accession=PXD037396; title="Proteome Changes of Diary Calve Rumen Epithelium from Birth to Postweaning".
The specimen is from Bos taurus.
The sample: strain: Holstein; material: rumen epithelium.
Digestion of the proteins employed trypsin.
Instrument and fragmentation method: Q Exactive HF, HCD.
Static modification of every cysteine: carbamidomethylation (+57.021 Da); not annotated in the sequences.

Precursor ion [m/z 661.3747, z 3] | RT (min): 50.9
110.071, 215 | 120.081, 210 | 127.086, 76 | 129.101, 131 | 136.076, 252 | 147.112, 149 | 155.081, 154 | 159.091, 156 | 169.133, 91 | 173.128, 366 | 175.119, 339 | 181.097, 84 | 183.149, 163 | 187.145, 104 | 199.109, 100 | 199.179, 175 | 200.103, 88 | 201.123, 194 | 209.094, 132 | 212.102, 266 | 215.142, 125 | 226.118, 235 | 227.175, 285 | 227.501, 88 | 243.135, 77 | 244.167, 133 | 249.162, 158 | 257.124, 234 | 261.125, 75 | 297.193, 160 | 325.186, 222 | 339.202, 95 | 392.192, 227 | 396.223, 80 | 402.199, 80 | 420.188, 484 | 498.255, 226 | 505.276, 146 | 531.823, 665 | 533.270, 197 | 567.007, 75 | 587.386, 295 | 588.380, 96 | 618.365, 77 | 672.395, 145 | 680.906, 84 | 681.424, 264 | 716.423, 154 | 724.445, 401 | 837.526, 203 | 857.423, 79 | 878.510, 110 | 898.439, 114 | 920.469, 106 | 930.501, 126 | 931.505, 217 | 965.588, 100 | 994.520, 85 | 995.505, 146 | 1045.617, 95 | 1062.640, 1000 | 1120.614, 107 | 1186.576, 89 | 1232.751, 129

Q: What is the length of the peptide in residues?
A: Residues: 19.

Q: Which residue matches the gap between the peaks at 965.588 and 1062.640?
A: It works out to 97.052, which fits proline (P) (residue mass 97.053).

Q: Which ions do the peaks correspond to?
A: 175.119 = y1, 587.386 = y5, 724.445 = y6, 837.526 = y7, 965.588 = y8, 1062.640 = y9, 531.823 = y9^2, 1232.751 = y11, 680.906 = y12^2, 716.423 = y13^2, 567.007 = y16^3, 878.510 = y17^2, 618.365 = y18^3, 1045.617 = y9-17, 672.395 = y12-17^2, 209.094 = b2-18, 420.188 = b5-18, 533.270 = b6-18, 199.109 = a2, 127.086 = int(PG-28), 155.081 = int(PG), 173.128 = int(SL-28), 200.103 = int(AQ), 201.123 = int(SL), 212.102 = int(GPG), 226.118 = int(PQ), 257.124 = int(AQG), 325.186 = int(GPGL), 339.202 = int(LPQ), 396.223 = int(QGLP), 110.071 = immonium H

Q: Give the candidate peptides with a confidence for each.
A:
1. EPGPGLAQGLPQLHSLVLR | 99%